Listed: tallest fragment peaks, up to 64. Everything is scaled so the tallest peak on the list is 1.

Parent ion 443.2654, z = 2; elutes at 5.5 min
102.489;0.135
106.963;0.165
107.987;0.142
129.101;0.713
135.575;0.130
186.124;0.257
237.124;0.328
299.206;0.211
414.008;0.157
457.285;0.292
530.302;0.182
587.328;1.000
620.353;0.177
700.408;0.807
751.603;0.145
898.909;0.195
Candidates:
  GKIGAGINR [strong]
Matched intensity: 49% | Neutral mass: 884.516 Da
Fragment ions:
b2: 186.124
b3: 299.206
y5: 530.302
y6: 587.328
y7: 700.408

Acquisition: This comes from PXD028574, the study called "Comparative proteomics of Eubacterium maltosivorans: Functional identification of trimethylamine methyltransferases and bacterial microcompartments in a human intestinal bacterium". The biological source of the sample is Eubacterium maltosivorans. Conditions of this sample: material: cells; medium: basal medium with 2.5 g/L peptone and 2.5 g/L yeast extract; time: late exponential phase. Digest: trypsin. Setup: Orbitrap Exploris 480, HCD.